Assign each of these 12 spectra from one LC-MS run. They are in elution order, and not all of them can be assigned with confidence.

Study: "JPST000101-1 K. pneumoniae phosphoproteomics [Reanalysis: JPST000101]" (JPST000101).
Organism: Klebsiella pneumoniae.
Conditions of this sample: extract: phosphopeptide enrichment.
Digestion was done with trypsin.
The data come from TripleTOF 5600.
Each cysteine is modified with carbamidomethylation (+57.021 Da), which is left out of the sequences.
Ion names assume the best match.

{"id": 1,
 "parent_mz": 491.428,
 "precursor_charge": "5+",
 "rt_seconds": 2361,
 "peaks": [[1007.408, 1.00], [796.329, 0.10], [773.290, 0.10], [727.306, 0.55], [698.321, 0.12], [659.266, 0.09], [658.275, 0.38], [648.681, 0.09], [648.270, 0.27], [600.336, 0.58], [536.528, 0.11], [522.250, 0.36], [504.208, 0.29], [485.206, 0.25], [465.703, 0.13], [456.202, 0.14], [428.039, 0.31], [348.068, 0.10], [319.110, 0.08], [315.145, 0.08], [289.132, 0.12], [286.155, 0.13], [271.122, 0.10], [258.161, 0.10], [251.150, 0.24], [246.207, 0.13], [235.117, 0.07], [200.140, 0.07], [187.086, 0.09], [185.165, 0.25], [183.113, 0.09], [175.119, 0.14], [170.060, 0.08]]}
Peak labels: y1 +R (175.119) | y5 (658.275) | y6 +D (773.290) | y8 +PH (1007.408) | y8++ (504.208) | y10++ +CK (648.270) | y12++ +SA (727.306) | y12+++ (485.206) | int. PH (235.117) | int. CK (289.132) | int. WQ (315.145)
Best match: LGSESWQVLSACKPHDCGHER - 0.90
Calculated monoisotopic mass: 2452.1012 Da | Backbone bonds with an ion: 6 of 20 | Stretches of unproven order: L1-L9, S10-A11, C12-K13, P14-H15, C17-E20

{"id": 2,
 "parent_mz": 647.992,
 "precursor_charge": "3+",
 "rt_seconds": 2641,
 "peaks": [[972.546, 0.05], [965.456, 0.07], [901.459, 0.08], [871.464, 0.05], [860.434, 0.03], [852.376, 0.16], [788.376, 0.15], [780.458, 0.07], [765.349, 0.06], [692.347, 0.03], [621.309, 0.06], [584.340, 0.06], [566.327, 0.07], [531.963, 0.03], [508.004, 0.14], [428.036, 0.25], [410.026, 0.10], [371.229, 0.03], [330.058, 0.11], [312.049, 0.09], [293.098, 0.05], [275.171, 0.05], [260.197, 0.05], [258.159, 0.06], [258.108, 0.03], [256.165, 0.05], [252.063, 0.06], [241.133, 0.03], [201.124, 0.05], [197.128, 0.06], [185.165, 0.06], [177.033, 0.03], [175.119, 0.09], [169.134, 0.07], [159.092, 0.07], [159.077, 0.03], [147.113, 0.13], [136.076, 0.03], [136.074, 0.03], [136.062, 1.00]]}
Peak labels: y1 +K (147.113) | y2 +I (260.197) | y6 (765.349) | y7 +S (852.376) | y8 +I (965.456) | y3-H2O (371.229) | y7-CH4SO (788.376) | y8-CH4SO (901.459) | b6-H3PO4 (584.340) | b8-H3PO4 (780.458) | b8-H2O (860.434)
Best match: AKSTLT[+79.9663]PVVISNM[+15.9949]DEIK - 0.80 or AKS[+79.9663]TLTPVVISNM[+15.9949]DEIK - 0.05 or anything else - 0.15
Positional isomers that this scan does not fully resolve.
Protein: PTS system glucose-specific EIIA component (crr, W9BB51)

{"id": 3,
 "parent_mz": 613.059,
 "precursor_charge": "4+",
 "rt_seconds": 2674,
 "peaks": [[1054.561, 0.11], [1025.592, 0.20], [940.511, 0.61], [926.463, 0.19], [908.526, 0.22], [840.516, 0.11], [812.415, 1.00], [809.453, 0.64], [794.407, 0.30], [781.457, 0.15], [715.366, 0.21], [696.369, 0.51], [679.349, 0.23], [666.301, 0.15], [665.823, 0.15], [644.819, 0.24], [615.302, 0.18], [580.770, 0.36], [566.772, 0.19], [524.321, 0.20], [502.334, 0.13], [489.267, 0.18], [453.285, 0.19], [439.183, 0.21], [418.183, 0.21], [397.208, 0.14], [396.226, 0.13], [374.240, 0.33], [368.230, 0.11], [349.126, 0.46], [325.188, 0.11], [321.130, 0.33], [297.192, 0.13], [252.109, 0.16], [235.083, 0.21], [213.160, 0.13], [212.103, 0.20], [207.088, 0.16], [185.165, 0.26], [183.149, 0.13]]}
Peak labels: y4 (374.240) | y5 +D (489.267) | y7 +PE (715.366) | y8 +P (812.415) | y9 +N (926.463) | b5 (453.285) | b6 +A (524.321) | b8 +DG (696.369) | b9 +I (809.453) | b10 +V (908.526) | y8-H2O (794.407) | y11-H3PO4++ (566.772) | y12-H3PO4++ (615.302) | y13-H3PO4++ (665.823) | b8-NH3 (679.349) | b9-H2O++ (396.226) | a9 (781.457) | int. IV-CO (185.165) | int. NP (212.103) | int. IV (213.160) | int. HN (252.109) | int. GGPL (325.188) | int. PLAD (397.208) | int. PPED (439.183)
Best match: KGGPLADGIVITPS[+79.9663]HNPPEDGGIK - 0.90 or KGGPLADGIVIT[+79.9663]PSHNPPEDGGIK - 0.05
Positional isomers that this scan does not fully resolve.
Calculated monoisotopic mass: 2448.2050 Da | Backbone bonds with an ion: 10 of 23 | Stretches of unproven order: K1-L5, D7-G8, I11-H15, P18-E19, G21-K24

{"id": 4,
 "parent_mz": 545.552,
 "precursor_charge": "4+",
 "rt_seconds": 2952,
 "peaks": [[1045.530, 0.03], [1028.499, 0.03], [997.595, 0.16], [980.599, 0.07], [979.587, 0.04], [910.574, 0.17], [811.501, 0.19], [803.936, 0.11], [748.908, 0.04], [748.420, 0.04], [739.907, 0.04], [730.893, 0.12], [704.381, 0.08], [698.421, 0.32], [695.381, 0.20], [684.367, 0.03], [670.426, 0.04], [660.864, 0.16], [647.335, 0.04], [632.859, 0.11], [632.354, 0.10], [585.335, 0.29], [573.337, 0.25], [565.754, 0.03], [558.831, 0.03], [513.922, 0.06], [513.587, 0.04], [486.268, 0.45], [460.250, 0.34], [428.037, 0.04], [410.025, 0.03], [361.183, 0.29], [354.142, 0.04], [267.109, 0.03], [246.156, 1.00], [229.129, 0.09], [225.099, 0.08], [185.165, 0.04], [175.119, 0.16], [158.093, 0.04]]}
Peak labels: y1 +R (175.119) | y2 +A (246.156) | y3 +D (361.183) | y4 +V (460.250) | y5 +I (573.337) | y10 (1045.530) | b4 (486.268) | b5 +V (585.335) | b6 +L (698.421) | b7 +L (811.501) | b8 +V (910.574) | b9 +S (997.595) | b11++ +HE (632.354) | b12++ +G (660.864) | b13++ +S (704.381) | b14++ +A (739.907) | b15++ +Q (803.936) | y1-NH3 (158.093) | y2-NH3 (229.129) | y6-NH3 (684.367) | y10-NH3 (1028.499) | b9-H2O (979.587) | b10-H2O++ (558.831) | b13-H2O++ (695.381) | b14-H2O++ (730.893) | a6 (670.426) | int. SH (225.099) | int. HE (267.109) | int. SHE (354.142) | b11++ isotope (632.859)
Best match: RLTDVLLVSHEGSAQIVDAR - 0.90
Calculated monoisotopic mass: 2178.1757 Da | Backbone bonds with an ion: 16 of 19 | Stretches of unproven order: R1-D4

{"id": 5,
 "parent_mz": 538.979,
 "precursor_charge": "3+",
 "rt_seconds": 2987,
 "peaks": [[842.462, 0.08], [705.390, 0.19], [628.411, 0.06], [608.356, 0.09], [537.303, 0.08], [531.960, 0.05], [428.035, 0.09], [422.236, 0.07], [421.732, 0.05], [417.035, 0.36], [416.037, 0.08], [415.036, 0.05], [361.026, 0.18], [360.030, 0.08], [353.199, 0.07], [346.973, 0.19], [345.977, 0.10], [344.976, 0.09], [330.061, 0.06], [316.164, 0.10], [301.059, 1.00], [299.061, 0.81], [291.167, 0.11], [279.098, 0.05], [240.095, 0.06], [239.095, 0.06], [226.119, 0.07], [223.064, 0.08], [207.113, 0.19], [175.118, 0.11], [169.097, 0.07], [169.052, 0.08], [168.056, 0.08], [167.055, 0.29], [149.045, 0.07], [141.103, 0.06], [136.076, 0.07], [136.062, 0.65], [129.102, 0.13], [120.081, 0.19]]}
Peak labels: y3 +SGK (291.167) | y5 +FV (537.303) | y7 +PA (705.390) | y7++ (353.199) | y1-H2O (129.102) | imm(F) (120.081)
Best match: EIKIAAANVPAFVSGK - 0.60 or anything else - 0.40

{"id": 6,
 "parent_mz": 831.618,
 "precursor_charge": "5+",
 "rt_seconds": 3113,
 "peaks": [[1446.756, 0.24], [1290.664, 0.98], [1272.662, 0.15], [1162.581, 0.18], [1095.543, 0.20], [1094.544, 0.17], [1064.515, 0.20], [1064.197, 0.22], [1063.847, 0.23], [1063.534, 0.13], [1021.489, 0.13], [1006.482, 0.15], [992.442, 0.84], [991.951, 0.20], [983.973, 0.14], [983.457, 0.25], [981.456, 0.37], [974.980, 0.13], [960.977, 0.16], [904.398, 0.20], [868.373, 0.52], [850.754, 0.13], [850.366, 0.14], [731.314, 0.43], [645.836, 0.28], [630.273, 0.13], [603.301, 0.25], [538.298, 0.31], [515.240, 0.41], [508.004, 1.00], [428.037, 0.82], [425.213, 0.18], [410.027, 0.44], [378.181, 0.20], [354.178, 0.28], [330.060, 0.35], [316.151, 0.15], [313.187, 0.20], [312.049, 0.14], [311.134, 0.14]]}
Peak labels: y3 +CAK (378.181) | y4 +H (515.240) | y5 +D (630.273) | y6 +T (731.314) | y7 +H (868.373) | y8 +L (981.456) | y9 +I (1094.544) | y11 +PV (1290.664) | y11++ (645.836) | y13 +GV (1446.756) | y32+++ (1162.581) | b3 +TDV (316.151) | y7-H2O (850.366) | y11-H2O (1272.662) | b22-H2O++ (1095.543) | int. GAAI (313.187) | int. PQGA (354.178) | int. PQGAA (425.213) | int. PQGAAI (538.298)
Best match: TDVPQGAAILGAISGAHHVHQM[+15.9949]AEHYGVPVILHTDHCAK - 0.90
Calculated monoisotopic mass: 4153.0374 Da | Backbone bonds with an ion: 11 of 38 | Stretches of unproven order: T1-V3, P4-A7, A8-Y26, G27-V28, P29-V30, C37-K39

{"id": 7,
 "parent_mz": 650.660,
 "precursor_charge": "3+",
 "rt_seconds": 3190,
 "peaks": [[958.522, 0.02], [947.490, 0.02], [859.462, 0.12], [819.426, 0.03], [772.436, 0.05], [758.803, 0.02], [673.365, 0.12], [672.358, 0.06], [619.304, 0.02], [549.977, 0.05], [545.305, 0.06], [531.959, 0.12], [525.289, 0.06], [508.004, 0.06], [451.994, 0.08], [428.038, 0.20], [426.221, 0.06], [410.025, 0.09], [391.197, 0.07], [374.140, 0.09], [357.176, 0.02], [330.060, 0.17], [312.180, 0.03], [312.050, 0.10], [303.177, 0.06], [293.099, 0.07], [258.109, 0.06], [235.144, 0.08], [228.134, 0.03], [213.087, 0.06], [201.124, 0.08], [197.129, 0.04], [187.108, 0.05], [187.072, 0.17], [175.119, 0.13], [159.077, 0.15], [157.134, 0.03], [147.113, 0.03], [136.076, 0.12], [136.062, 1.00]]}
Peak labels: y1 +R (175.119) | y2 +Q (303.177) | y4 +LE (545.305) | y5 +Q (673.365) | y6 +V (772.436) | y7 +S (859.462) | y8 +V (958.522) | b3 +YVQ (391.197) | b5 +ID (619.304) | a2 (235.144) | int. QID (357.176) | int. PEM[+15.9949] (374.140) | imm(Y) (136.076)
Best match: YVQIDPEM[+15.9949]VSVQLEQR - 0.99
Calculated monoisotopic mass: 1948.9564 Da | Backbone bonds with an ion: 9 of 15 | Protein: Cell division topological specificity factor (minE, A6TAX5) | Stretches of unproven order: Y1-Q3, I4-D5, P6-M8, L13-E14

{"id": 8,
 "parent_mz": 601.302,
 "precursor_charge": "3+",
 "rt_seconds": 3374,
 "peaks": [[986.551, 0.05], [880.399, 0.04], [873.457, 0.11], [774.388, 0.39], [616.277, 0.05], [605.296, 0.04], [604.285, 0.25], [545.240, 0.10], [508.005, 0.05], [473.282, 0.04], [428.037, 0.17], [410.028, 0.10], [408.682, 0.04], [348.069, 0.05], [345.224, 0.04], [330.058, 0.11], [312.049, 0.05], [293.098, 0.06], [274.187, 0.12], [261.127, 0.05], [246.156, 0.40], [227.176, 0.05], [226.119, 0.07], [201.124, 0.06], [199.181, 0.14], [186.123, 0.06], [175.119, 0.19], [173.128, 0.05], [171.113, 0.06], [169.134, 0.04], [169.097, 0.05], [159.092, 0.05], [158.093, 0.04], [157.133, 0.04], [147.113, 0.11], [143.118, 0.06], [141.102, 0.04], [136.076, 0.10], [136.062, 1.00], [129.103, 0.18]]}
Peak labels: y1 +R (175.119) | y2 +A (246.156) | y5 +GWD (604.285) | y7 +GL (774.388) | y8 +V (873.457) | y9 +L (986.551) | y1-NH3 (158.093) | int. PSM[+15.9949]NV (545.240) | int. PSM[+15.9949]NVA (616.277) | imm(W) (159.092)
Best match: EAPSM[+15.9949]NVALVGLGWDAR - 0.90
Calculated monoisotopic mass: 1800.8829 Da | Backbone bonds with an ion: 6 of 16 | Stretches of unproven order: E1-A8, G11-L12, G13-D15

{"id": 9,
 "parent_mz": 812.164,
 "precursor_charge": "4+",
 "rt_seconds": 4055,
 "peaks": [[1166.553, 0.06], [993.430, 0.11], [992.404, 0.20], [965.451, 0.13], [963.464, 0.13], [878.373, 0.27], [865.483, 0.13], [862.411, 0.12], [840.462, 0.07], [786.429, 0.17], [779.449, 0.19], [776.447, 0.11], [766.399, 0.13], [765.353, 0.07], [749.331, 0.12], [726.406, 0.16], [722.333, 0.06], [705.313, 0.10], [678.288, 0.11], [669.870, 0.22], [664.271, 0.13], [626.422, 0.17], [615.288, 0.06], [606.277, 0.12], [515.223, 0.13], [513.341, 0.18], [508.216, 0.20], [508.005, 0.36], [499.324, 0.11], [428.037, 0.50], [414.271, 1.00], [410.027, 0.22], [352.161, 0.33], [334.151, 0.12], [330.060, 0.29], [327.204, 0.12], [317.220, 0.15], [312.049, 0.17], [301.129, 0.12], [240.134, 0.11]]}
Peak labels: y3 +IGK (317.220) | y4 +P (414.271) | y5 +V (513.341) | y6 +I (626.422) | b3 +DVH (352.161) | b4 +Y (515.223) | b5 +Y (678.288) | b6 +A (749.331) | b7 +E (878.373) | b8++ +H (508.216) | b10++ +IT (615.288) | b12++ +VD (722.333) | b3-H2O (334.151) | b10-H2O++ (606.277) | int. HY (301.129) | int. NVI (327.204)
Best match: DVHYYAEHITVDIGHADGWLNNVIVPIGK - 0.90
Calculated monoisotopic mass: 3244.6305 Da | Backbone bonds with an ion: 12 of 28 | Stretches of unproven order: D1-H3, I9-T10, V11-D12, I13-V23, I27-K29

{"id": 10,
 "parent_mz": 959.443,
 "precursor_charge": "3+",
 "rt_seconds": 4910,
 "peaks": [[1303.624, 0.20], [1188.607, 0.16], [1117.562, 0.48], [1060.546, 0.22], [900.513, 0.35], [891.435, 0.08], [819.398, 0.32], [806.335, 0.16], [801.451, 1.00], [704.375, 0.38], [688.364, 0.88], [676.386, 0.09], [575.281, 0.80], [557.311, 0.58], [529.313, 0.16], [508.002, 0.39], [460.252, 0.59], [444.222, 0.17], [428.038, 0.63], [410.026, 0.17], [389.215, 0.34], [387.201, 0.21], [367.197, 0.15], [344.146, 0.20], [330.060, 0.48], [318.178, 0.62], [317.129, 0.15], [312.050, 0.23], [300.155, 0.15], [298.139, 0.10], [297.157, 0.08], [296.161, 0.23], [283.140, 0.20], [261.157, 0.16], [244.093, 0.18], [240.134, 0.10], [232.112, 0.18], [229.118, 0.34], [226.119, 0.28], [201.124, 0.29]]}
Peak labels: y2 +NK (261.157) | y4 +AG (389.215) | y5 +A (460.252) | y6 +D (575.281) | y7 +L (688.364) | y8 +L (801.451) | y9 +V (900.513) | y10 +C (1060.546) | y11 +G (1117.562) | y12 +A (1188.607) | y13 +D (1303.624) | b3 +GLF (318.178) | b5-H3PO4 (444.222) | b6-H3PO4 (557.311) | b7-H3PO4 (704.375) | int. SI (201.124) | int. ID (229.118) | int. DAG (244.093) | int. LDA (300.155) | int. GCV (317.129) | int. DLD (344.146)
Best match: GLFGS[+79.9663]IFGGNDSIDLDAGCVLLDAAGNK - 0.65 or GLFGSIFGGNDS[+79.9663]IDLDAGCVLLDAAGNK - 0.35
Positional isomers that this scan does not fully resolve.

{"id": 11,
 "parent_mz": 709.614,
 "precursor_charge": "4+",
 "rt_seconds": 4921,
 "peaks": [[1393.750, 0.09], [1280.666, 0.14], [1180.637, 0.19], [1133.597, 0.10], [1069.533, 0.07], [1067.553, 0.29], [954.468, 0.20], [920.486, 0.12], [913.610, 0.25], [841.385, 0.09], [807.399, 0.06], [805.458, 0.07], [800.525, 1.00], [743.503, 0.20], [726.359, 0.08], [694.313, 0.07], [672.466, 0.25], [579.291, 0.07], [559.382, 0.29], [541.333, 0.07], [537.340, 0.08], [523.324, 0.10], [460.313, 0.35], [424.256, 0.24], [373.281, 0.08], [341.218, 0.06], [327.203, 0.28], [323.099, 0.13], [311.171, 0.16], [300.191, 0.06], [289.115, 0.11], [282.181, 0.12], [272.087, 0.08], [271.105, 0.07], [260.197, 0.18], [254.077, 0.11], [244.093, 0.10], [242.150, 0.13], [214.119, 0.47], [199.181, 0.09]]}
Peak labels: y2 +LK (260.197) | y3 +I (373.281) | y4 +S (460.313) | y5 +V (559.382) | y6 +L (672.466) | y7 +A (743.503) | y8 +G (800.525) | y9 +L (913.610) | b2 +NV (214.119) | b3 +L (327.203) | b10 (1133.597) | b11 +F (1280.666) | b12 +I (1393.750) | int. LGA (242.150) | int. LVS-H2O (282.181) | int. LVS (300.191) | int. GALV (341.218)
Best match: NVLLDLNHVDFIDS[+79.9663]SCLGALVSILK - 0.55 or NVLLDLNHVDFIDSS[+79.9663]CLGALVSILK - 0.40
Positional isomers that this scan does not fully resolve.

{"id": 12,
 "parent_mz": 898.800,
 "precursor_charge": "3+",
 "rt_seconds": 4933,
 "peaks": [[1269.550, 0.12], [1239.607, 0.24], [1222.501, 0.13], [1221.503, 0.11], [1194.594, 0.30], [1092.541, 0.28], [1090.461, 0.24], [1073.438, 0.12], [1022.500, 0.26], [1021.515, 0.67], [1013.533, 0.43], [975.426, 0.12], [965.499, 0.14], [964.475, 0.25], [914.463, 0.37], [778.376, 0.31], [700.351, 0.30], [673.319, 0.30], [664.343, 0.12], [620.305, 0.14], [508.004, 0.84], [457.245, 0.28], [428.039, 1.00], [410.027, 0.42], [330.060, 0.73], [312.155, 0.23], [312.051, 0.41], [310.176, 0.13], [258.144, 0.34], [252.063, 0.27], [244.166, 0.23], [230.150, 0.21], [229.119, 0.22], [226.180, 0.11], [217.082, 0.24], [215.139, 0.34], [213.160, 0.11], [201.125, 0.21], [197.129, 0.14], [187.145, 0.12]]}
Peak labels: y5 (664.343) | y6 +N (778.376) | y8 +SV (964.475) | y9 +G (1021.515) | y10 +A (1092.541) | y11 +F (1239.607) | y11++ (620.305) | b8 (914.463) | b9 +V (1013.533)
Best match: FPAQDELIVITDIFAGSVNNEFVR - 0.90
Calculated monoisotopic mass: 2693.3701 Da | Backbone bonds with an ion: 8 of 23 | Stretches of unproven order: F1-I8, I10-I13, S17-V18, N20-R24